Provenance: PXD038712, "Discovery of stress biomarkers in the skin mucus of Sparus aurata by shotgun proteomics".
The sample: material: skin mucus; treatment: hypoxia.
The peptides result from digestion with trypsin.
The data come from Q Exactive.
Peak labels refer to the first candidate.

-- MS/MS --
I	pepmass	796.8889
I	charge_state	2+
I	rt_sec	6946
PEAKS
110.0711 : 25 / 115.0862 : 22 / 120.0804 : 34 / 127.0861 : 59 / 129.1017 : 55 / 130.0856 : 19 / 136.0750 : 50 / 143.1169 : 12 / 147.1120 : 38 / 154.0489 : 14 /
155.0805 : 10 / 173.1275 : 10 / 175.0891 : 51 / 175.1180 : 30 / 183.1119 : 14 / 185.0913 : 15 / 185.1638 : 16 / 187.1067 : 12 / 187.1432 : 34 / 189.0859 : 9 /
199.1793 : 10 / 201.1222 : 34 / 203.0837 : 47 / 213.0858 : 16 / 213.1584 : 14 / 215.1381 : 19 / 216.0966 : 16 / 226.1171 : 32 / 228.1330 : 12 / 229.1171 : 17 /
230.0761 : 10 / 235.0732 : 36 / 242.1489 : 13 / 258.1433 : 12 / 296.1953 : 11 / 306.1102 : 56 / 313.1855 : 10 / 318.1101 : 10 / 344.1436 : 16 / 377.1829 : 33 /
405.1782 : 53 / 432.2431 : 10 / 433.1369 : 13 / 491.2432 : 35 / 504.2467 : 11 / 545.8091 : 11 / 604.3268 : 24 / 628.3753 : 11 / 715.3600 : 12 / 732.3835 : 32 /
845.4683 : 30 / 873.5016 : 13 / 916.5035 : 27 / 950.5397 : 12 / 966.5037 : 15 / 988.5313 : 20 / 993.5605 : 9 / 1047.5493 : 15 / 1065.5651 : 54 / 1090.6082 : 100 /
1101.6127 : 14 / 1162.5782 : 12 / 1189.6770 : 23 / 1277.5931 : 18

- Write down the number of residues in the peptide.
  Length: 14 residues.

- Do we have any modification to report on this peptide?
  None.

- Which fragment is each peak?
  147.11 (y_1), 491.24 (y_4), 604.33 (y_5), 732.38 (y_6), 845.47 (y_7), 916.50 (y_8), 1047.55 (y_9), 1162.58 (y_10), 1277.59 (y_11), 203.08 (b_2), 129.10 (y_1-H2O), 130.09 (y_1-NH3), 258.14 (y_2-H2O), 715.36 (y_6-NH3), 175.09 (a_2), 313.19 (internal AIQ), 318.11 (internal DMA), 344.14 (internal LDD), 433.14 (internal DDMA)

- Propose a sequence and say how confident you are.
  - AMLDDMAIQLSQEK (99%)
Further peaks fit a co-eluting peptide: VQQRPLLDDPQLDSGALIDVAK (3+), giving 228.13 (b_2), 432.24 (y_4), 873.50 (y_9), 950.54 (b_8), 988.53 (y_10), 1065.57 (b_9), 1101.61 (y_11)